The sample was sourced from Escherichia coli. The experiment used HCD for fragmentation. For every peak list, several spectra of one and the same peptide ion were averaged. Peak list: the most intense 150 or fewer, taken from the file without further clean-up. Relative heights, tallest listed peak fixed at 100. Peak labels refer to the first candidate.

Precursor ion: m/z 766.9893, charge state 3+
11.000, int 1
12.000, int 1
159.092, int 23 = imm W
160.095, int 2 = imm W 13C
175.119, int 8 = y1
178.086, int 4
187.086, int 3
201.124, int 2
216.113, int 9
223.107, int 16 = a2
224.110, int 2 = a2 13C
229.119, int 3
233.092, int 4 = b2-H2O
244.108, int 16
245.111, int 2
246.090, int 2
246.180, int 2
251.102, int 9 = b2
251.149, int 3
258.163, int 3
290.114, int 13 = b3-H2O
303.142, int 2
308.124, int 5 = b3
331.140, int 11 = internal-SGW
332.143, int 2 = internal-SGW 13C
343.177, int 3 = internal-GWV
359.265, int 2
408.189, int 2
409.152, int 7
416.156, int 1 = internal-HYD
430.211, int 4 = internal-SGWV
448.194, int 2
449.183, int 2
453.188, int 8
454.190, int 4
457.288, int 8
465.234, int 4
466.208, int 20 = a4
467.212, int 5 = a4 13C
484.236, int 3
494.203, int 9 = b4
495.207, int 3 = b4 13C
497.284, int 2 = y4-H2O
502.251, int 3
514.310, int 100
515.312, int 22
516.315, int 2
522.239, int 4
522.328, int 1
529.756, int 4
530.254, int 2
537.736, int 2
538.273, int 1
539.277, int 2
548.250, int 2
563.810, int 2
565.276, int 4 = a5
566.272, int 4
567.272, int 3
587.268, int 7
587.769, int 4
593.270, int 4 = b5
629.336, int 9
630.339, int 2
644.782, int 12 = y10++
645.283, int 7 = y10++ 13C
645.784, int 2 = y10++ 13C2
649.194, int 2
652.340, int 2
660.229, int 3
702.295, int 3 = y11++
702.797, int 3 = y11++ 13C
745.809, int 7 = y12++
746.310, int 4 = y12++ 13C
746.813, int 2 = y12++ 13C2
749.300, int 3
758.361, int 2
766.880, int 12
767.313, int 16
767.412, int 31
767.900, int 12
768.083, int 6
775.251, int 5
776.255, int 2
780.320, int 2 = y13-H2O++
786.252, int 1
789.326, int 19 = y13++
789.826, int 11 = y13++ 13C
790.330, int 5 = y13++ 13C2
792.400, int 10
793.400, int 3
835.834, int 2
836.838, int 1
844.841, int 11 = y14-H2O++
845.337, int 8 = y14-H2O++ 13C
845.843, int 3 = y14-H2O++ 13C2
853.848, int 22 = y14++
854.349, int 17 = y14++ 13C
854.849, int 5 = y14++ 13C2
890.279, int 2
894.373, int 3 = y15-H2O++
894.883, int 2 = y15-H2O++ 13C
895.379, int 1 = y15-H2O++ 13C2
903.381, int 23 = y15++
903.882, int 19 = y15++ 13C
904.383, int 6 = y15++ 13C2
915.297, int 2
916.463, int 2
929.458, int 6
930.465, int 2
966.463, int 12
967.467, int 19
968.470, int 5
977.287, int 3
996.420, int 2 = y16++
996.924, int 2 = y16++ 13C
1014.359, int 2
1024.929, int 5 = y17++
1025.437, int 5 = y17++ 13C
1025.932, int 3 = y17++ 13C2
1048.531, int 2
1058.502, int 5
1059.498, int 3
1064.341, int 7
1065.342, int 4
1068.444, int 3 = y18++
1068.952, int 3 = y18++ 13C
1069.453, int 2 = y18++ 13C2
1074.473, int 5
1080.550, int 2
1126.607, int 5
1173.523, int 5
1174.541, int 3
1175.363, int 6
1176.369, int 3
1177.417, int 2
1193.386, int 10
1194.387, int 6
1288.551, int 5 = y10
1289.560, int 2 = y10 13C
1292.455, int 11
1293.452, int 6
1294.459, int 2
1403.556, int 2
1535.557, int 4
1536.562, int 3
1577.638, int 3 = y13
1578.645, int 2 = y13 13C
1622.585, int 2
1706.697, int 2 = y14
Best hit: YSGWVESSDNDEHYDPGK(cm)R [98%]
Modified residues: carboxymethylation on K18; Formula: C98H135N27O38; Calculated mass: 2297.9461 Da; Explained intensity: 42%; From protein: Protease 7 (ompT, P09169); Residues: 220-238; Stretches of unproven order: N10-K18